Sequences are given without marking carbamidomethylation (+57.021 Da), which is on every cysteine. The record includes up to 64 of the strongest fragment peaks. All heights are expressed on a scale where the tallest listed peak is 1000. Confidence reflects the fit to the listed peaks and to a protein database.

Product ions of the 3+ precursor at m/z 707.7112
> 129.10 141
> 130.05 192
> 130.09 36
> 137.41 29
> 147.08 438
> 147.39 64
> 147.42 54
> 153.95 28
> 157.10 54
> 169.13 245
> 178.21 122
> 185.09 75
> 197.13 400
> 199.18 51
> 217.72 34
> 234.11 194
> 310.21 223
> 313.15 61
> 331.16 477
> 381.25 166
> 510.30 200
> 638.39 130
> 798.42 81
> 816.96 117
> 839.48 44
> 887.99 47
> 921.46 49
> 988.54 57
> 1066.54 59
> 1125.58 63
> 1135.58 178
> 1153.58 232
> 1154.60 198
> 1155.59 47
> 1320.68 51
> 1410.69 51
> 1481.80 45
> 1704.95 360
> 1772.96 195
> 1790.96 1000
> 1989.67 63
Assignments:
y1 147.08
y2 234.11
y3 331.16
b2 197.13
b3 310.21
b4 381.25
b5 510.30
b6 638.39
b15^2 816.96
b17 1790.96
y1-NH3 130.05
y3-H2O 313.15
b17-H2O 1772.96
a2 169.13
internal SP-CO 157.10
internal SP 185.09
Candidate: PVIAEKPVLSRPESEASPSQ (prob. 90%)
Chemical formula: C92H153N25O32
Mass error: +0.2 ppm
Explained intensity: 66%

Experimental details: Species listed for the study: Spodoptera frugiperda and Trichoplusia ni. Recorded for this sample: strain: High Five; material: cells; extract: tryptic peptides, high pH reversed-phase prefractionated; method: MaxQuant Andromeda peak list, HCD FTMS. Enzyme: trypsin. Multiply charged fragments may be listed at their singly charged m/z, since the data were charge-deconvoluted.